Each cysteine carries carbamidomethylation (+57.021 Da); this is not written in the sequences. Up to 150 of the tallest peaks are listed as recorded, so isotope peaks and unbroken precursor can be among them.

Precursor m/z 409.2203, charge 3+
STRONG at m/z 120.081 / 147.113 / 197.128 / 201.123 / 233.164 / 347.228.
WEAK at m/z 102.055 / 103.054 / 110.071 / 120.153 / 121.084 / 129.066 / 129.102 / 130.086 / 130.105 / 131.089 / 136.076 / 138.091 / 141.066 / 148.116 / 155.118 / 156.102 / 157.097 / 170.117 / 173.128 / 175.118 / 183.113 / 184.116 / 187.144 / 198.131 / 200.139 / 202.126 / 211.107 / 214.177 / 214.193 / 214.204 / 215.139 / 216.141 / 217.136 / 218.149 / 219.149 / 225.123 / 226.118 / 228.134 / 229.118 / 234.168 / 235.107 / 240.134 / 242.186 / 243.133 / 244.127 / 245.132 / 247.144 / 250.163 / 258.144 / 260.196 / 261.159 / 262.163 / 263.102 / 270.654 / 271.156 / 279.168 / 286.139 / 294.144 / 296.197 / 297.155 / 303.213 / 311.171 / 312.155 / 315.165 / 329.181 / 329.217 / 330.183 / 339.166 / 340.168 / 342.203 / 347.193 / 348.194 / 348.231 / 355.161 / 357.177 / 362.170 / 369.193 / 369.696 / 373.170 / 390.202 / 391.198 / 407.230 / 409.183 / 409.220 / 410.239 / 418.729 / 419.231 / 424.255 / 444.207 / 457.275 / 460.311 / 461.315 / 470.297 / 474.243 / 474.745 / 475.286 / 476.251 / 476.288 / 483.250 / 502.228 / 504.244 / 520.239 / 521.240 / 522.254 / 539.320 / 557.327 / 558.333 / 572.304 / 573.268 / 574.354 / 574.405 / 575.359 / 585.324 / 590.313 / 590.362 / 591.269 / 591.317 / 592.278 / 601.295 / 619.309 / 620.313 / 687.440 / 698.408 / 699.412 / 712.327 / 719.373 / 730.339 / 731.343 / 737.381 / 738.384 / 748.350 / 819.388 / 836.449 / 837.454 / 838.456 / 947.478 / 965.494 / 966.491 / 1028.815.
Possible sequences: {"FIEVFDKEAK": "99%"}
Modifications: none | Molecular formula: C58H88N12O17 | Calculated mass: 1224.6390 Da | Bonds covered: 8 of 9 | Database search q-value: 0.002
Fragment matches: Imm-E = 102.055; Imm-F = 120.081; Imm-F isotope = 121.084; y1-H2O = 129.102; y1-NH3 = 130.086; y1-H2O isotope = 130.105; y1-NH3 isotope = 131.089; y1 = 147.113; y1 isotope = 148.116; y2-H2O = 200.139; y2-NH3 = 201.123; y2-NH3 isotope = 202.126; int EV-H2O = 211.107; int IE-CO = 215.139; int IE-CO isotope = 216.141; y2 = 218.149; int VF-CO = 219.149; int IE-H2O = 225.123; int EV = 229.118; a2 = 233.164; a2 isotope = 234.168; int FD-CO = 235.107; int KE-H2O = 240.134; int IE = 243.133; int DK = 244.127; int DK isotope = 245.132; int VF = 247.144; int KE = 258.144; b2 = 261.159; b2 isotope = 262.163; int FD = 263.102; y3-H2O = 329.181; y3-H2O isotope = 330.183; int IEV = 342.203; y3 = 347.193; y3 isotope = 348.194; int DKE-H2O = 355.161; int VFD = 362.170; y6++ = 369.193; y6++ isotope = 369.696; int DKE = 373.170; b3 = 390.202; int FDK = 391.198; parent+++ = 409.220; y7++ = 418.729; y7++ isotope = 419.231; int DKEA = 444.207; y4-H2O = 457.275; y8-H2O++ = 474.243; y8-H2O++ isotope = 474.745; y4 = 475.286; y4 isotope = 476.288; y8++ = 483.250; int FDKE = 520.239; int FDKE isotope = 521.240; y5-H2O = 572.304; y5 = 590.313; y5 isotope = 591.317; y6-H2O = 719.373; y6 = 737.381; y6 isotope = 738.384; y7 = 836.449; y7 isotope = 837.454; y7 2nd isotope = 838.456; y8-H2O = 947.478; y8 = 965.494; y8 isotope = 966.491

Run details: Sample details: organism: microbial mat metagenome (Epsilon- and Gammaproteobacteria); material: filamentous microbial biofilm; setting: shallow-water marine gas vent, about 3 m depth; extract: total protein, Laemmli buffer and urea, in-gel trypsin digest; method: label-free nanoLC-MS/MS, C18, Q Exactive HF, data-dependent acquisition. Protease for the digest: trypsin.